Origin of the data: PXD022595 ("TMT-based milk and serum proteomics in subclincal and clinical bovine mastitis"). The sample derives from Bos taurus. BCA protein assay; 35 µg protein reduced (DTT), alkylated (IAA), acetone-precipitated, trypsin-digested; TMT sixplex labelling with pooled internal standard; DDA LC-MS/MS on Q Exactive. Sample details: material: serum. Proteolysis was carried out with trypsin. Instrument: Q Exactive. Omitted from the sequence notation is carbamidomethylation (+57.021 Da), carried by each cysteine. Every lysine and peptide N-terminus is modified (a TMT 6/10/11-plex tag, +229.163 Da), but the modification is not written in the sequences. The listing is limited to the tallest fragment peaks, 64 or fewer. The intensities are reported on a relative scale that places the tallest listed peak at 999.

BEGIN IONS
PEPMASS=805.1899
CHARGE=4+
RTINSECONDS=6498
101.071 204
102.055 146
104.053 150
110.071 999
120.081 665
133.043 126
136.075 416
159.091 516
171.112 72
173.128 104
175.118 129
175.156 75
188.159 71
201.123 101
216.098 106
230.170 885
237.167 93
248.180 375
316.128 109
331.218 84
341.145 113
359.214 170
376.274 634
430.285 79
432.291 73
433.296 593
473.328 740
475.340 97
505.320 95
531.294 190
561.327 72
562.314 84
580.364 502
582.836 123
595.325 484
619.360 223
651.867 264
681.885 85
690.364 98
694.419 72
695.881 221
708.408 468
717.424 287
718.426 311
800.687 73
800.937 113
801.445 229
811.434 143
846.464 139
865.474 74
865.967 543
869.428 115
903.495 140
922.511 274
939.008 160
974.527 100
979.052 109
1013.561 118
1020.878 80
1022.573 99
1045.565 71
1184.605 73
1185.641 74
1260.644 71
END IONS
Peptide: SVDGKEDLIWELLSQAQEHFGK selected as M+1
Assignment confidence: highly likely, 85%
Other contenders: SVDGKEDLIWELLSQ(deam)AQEHFGK (less likely, 5%)
The extra dalton could be deamidation or an isotope peak.
Mods: only the fixed ones
Calculated mass: 3215.7435 Da
Precursor neutral mass: 3216.730 Da (M+1 peak)
Order not shown by the fragments: S1-D3, G4-D7
Matched peaks under the best match: y1 +K 376.274, y2 +G 433.296, y3 +F 580.364, y4 +H 717.424, y4(2+) 359.214, y5 +E 846.464, y6 +Q 974.527, y7 +A 1045.565, y9 +SQ 1260.644, b3 +SVD 531.294, b7(2+) 595.325, b8(2+) +L 651.867, b9(2+) +I 708.408, b10(2+) +W 801.445, b11(2+) +E 865.967, b12(2+) +L 922.511, b13(2+) +L 979.052, b14(2+) +S 1022.573, b14-H2O(2+) 1013.561, prec-NH3(4+) 800.687, internal LS-CO 173.128, internal LS 201.123, internal SQ 216.098, internal WE 316.128, Q immonium 101.071, E immonium 102.055, H immonium 110.071, F immonium 120.081, W immonium 159.091, whole tag 230.170, y4 13C 718.426, prec-NH3(4+) 13C 800.937